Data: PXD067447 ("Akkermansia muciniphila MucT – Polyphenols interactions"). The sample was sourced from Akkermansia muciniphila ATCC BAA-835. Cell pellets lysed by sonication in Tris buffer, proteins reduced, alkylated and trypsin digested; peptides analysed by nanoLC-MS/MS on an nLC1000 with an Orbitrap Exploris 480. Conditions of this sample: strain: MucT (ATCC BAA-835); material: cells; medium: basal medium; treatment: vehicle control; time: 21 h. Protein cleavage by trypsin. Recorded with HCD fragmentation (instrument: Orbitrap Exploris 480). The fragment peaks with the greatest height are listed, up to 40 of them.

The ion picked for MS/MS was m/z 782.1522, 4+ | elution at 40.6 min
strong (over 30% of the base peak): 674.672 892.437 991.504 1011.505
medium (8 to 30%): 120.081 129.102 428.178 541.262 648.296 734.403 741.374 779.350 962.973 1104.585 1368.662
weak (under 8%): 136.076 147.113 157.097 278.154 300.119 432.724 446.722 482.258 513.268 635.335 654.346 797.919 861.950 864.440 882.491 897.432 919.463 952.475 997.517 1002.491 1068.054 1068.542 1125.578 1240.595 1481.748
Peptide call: AADPHGVMLVIPSDQLIQDQDSFRTLMK
Confidence: very high, 99%
Calculated monoisotopic mass: 3124.5685 Da; Mass error: +3.6 ppm; Explained intensity: 89%; Measured neutral mass: 3124.580 Da; Order not fixed by the main ion series: A1-M8, S22-L26
Fragment annotation:
147.113  y1
278.154  y2
882.491  y7
997.517  y8
1125.578  y9
1240.595  y10
1368.662  y11
1481.748  y12
741.374  y12++
797.919  y13++
861.950  y14++
919.463  y15++
962.973  y16++
1011.505  y17++
674.672  y17+++
1068.054  y18++
779.350  b8
892.437  b9
446.722  b9++
991.504  b10
1104.585  b11
129.102  y1-H2O
1002.491  y17-H2O++
864.440  a9
157.097  int(GV)
300.119  int(PSD)
428.178  int(PSDQ)
541.262  int(PSDQL)
635.335  int(PHGVML)
654.346  int(PSDQLI)
120.081  imm(F)